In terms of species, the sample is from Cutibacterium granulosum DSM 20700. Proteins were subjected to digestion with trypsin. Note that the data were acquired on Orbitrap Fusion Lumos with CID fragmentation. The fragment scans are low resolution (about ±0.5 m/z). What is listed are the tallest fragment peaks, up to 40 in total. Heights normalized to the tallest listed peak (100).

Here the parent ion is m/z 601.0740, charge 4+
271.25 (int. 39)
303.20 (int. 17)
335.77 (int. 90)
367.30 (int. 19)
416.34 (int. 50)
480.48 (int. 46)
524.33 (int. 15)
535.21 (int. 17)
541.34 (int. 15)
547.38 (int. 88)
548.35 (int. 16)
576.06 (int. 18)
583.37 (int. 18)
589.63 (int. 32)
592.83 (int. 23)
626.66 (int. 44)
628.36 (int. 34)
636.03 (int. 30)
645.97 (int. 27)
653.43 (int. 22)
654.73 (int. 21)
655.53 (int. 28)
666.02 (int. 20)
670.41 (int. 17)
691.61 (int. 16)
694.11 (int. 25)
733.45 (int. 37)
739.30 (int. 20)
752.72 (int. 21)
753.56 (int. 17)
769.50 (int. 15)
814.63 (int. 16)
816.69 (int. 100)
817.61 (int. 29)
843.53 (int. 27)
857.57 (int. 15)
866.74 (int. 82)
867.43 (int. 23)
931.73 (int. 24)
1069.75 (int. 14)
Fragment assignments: {"y4": 541.34, "y4++": 271.25, "y6": 769.50, "y9++": 547.38, "y11++": 626.66, "b9++": 576.06, "b11++": 654.73, "b14++": 816.69, "y4-NH3": 524.33, "b11-H2O++": 645.97, "b5++ or y5++": 335.77, "y5 or b5": 670.41, "y15++ or b15++": 866.74}
Best match: RLREDFGFEGTPVQVEIRPR
How sure: probable
Mass error: +0.3 ppm
Intensity explained: 47%
Cleavages seen: 4 of 19
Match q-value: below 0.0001
Neutral mass: 2400.267 Da